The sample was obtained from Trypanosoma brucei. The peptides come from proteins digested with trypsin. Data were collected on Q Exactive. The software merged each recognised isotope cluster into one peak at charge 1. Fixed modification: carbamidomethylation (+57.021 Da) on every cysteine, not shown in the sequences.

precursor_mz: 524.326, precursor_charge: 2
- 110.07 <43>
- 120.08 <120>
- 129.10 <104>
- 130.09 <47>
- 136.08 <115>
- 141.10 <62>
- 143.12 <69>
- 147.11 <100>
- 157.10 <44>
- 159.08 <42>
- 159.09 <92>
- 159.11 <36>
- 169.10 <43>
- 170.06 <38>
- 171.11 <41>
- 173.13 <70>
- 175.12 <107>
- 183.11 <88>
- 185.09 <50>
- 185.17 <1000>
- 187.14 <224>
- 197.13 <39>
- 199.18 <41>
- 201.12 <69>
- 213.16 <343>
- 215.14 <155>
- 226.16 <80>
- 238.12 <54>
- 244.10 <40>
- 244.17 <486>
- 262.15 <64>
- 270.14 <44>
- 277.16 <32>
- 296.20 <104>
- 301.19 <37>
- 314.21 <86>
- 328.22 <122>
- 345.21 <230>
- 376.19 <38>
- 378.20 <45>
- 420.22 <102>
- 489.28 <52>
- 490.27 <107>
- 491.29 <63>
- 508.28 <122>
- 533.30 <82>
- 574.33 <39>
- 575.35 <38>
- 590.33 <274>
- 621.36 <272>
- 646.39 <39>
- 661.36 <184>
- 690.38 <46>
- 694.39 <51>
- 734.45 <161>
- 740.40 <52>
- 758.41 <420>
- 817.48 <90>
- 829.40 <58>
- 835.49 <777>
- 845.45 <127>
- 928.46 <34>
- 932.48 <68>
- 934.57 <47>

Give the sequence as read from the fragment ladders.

With a charge of 2+, the precursor at m/z 524.326 amounts to 1046.637 Da as a neutral molecule.

The y series goes from the C-terminus, and its starting value is water plus a proton (19.018):
y1 147.11: +128.09 = K
y2 244.17: +97.06 = P
y3 345.21: +101.04 = T
y4 508.28: +163.07 = Y
y5 621.36: +113.08 = L/I
y6 734.45: +113.09 = L/I
y7 835.49: +101.04 = T
MH+ - last y ion: 212.15 = maybe L/I + V; order not shown

The b series is read from the N-terminus and starts from a proton (1.007):
b2 213.16: +212.15 = maybe L/I + V; order not shown
b3 314.21: +101.05 = T

So far the sequence reads {212.15}TLLYTPK, with masses in place of the unread parts. Any L could be I.

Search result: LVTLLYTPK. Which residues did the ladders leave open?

Gap 212.15 -> LV (212.152)
Whole peptide: calculated 1046.638 Da, measured 1046.637.

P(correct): 0.99
Ion assignments:
  129.10 y1-H2O
  130.09 y1-NH3
  136.08 imm. Y
  147.11 y1
  173.13 int(VT-CO)
  183.11 int(VT-H2O)
  185.17 a2
  187.14 int(TL-CO)
  197.13 int(TL-H2O)
  201.12 int(VT)
  213.16 b2
  215.14 int(TL)
  226.16 y2-H2O
  244.17 y2
  277.16 int(LY)
  296.20 b3-H2O
  314.21 b3
  328.22 int(TLL)
  345.21 y3
  378.20 int(LYT)
  490.27 y4-H2O
  491.29 int(TLLY)
  508.28 y4
  621.36 y5
  734.45 y6
  817.48 y7-H2O
  835.49 y7